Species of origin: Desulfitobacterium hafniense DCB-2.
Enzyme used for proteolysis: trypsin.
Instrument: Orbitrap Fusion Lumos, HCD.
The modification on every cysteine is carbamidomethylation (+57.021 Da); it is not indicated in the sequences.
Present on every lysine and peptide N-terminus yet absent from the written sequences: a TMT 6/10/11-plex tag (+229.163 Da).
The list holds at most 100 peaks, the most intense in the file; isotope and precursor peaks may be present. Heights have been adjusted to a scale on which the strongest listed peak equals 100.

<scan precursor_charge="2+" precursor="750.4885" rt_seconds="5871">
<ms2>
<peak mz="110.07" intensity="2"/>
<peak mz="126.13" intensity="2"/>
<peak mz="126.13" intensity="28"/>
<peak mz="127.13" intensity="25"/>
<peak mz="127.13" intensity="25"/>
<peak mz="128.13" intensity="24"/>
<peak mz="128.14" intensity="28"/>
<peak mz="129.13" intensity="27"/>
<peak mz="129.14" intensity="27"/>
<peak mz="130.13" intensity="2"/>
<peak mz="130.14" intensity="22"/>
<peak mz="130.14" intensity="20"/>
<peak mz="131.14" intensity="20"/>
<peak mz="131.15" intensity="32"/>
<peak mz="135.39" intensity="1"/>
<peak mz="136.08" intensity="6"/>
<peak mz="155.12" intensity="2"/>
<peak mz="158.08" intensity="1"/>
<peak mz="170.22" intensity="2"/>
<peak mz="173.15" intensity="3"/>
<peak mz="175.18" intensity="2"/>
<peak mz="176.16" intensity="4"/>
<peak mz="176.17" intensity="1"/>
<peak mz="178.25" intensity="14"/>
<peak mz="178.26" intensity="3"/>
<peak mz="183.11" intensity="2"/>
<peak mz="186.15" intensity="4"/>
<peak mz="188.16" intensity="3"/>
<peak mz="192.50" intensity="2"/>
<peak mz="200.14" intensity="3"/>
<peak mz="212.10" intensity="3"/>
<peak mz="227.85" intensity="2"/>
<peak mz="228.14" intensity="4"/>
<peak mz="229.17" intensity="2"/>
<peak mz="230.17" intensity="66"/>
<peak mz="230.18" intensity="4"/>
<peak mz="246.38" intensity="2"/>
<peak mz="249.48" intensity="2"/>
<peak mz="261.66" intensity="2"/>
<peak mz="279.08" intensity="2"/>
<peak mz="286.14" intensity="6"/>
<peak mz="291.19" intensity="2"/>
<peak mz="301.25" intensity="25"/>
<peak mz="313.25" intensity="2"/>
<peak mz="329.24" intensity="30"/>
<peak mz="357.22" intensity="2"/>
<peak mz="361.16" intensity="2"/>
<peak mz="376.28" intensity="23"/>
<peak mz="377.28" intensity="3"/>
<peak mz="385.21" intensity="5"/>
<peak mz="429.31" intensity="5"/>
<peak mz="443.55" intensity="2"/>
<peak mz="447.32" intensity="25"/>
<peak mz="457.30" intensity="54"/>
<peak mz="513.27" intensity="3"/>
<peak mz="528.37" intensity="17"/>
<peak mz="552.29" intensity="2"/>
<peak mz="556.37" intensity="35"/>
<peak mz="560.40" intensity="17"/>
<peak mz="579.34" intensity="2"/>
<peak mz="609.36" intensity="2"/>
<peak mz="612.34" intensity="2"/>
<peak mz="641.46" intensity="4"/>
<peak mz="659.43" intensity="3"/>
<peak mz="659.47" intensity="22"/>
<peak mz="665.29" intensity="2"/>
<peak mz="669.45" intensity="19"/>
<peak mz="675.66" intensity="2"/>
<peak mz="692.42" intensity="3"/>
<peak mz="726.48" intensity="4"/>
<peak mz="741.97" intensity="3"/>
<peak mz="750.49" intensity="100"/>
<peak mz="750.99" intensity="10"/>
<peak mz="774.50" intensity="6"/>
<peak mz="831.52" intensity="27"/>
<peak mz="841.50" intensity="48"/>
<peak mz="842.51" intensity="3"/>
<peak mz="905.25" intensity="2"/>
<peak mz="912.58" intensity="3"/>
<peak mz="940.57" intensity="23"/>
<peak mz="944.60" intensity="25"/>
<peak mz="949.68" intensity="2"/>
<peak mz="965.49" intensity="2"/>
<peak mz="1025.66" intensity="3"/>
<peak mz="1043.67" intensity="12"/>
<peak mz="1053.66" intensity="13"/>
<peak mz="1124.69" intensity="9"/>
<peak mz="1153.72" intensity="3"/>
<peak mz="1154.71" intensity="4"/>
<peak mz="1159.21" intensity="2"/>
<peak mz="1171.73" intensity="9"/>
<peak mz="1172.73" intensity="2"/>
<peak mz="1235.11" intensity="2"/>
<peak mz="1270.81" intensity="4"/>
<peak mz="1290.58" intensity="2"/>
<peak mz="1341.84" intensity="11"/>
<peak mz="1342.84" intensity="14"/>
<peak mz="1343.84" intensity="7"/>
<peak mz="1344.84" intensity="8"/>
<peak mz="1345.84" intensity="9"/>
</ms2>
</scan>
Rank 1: VQVIGDVIAK, probability 99%
Calculated mass: 1498.9489 Da | Precursor error: +9.1 ppm | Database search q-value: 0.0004 | From protein: Pyruvate kinase (Dhaf_2755, B8FWG8) | Organism: Desulfitobacterium hafniense
Fragment matches:
126.13  reporter ion
126.13  reporter ion
127.13  reporter ion
127.13  reporter ion
128.13  reporter ion
128.14  reporter ion
129.13  reporter ion
129.14  reporter ion
130.13  reporter ion
130.14  reporter ion
130.14  reporter ion
131.14  reporter ion
131.15  reporter ion
200.14  internal-QV-CO
228.14  internal-QV
230.17  cleaved tag
286.14  internal-IGD
301.25  a(1)
329.24  b(1)
376.28  y(1)
377.28  y(1) isotope
385.21  internal-VIGD
429.31  a(2)
447.32  y(2)
457.30  b(2)
528.37  a(3)
556.37  b(3)
560.40  y(3)
641.46  y(4)-H2O
659.47  y(4)
669.45  b(4)
726.48  b(5)
741.97  p-NH3^2+
750.49  p^2+
750.99  p^2+ isotope
774.50  y(5)
831.52  y(6)
841.50  b(6)
842.51  b(6) isotope
912.58  a(7)
940.57  b(7)
944.60  y(7)
1025.66  y(8)-H2O
1043.67  y(8)
1053.66  b(8)
1124.69  b(9)
1153.72  y(9)-H2O
1154.71  y(9)-NH3
1171.73  y(9)
1172.73  y(9) isotope